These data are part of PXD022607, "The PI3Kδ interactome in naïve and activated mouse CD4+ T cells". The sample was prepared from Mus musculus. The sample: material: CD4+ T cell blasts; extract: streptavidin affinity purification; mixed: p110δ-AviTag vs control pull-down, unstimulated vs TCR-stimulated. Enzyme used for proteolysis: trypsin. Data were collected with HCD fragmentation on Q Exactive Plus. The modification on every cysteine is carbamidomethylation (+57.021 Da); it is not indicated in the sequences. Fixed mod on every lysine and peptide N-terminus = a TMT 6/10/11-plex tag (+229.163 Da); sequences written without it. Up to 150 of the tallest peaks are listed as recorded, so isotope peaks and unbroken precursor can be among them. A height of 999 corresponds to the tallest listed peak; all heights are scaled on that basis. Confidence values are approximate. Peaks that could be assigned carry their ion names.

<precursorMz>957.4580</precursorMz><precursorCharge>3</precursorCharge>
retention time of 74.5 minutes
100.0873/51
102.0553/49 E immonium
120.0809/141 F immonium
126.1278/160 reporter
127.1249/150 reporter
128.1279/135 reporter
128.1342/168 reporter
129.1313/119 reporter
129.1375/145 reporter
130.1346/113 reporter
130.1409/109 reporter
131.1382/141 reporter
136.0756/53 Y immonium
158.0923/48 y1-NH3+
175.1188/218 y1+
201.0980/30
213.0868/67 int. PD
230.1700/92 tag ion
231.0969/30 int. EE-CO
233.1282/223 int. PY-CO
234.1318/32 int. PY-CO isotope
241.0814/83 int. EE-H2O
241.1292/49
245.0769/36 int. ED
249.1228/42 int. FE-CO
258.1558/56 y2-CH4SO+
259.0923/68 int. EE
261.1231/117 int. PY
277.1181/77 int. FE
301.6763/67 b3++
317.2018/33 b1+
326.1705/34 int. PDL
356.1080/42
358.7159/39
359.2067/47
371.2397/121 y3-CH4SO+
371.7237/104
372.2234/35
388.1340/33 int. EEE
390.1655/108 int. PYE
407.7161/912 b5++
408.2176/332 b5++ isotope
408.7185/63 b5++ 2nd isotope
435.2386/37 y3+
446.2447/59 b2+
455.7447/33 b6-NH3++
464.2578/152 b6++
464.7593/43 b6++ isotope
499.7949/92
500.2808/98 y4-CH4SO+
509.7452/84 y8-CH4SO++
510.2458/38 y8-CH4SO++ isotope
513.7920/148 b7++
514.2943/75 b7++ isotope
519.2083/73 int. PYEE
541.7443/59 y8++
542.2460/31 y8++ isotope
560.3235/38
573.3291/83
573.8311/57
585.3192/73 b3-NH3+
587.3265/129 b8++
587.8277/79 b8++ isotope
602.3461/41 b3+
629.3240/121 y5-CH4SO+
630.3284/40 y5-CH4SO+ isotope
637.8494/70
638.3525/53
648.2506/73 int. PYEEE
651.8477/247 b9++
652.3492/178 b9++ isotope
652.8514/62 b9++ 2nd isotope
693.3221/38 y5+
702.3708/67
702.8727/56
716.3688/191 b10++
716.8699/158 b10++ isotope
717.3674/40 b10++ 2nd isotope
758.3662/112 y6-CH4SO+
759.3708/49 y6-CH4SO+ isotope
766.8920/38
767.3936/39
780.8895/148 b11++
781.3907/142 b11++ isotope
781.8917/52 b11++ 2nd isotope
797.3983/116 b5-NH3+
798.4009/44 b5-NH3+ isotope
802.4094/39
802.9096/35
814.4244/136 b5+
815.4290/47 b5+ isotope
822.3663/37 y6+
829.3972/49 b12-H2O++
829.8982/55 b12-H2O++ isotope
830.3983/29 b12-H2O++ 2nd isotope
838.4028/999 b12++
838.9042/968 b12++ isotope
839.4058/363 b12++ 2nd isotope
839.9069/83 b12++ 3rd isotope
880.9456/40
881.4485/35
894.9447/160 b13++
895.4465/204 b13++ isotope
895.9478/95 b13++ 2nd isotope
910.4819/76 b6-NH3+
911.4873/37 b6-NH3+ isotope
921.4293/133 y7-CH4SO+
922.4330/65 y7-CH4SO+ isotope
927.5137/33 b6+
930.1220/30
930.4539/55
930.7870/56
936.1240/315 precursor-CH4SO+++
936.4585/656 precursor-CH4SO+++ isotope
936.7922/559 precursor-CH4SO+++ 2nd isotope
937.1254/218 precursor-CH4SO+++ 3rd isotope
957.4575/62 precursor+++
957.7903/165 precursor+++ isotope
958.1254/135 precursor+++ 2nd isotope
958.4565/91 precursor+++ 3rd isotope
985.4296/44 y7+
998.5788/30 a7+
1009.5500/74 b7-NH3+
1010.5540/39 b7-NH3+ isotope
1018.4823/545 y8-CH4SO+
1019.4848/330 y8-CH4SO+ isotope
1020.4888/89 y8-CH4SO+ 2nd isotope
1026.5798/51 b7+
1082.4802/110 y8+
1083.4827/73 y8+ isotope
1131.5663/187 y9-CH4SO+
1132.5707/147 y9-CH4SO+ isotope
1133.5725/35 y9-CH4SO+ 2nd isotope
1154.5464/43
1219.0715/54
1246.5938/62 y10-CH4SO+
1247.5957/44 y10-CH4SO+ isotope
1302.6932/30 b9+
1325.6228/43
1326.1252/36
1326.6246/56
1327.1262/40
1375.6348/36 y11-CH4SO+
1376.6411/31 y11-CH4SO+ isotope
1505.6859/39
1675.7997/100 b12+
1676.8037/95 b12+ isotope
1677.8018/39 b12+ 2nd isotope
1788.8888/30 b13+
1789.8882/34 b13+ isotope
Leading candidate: SERPDLVFEEEDLPYEEEIM[Oxidation]R (near certain, 99%)
PTMs: oxidation on M20 | Elemental formula: C122[13C]4H193N28[15N]O45S | Calculated monoisotopic mass: 2869.3531 Da | Precursor error: -0.3 ppm | Share of listed intensity explained: 91% | Bonds covered: 17 of 20 | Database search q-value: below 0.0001 | Protein match: Pre-mRNA-splicing factor SYF1 (Xab2, Q9DCD2) | Observed mass: 2869.352 Da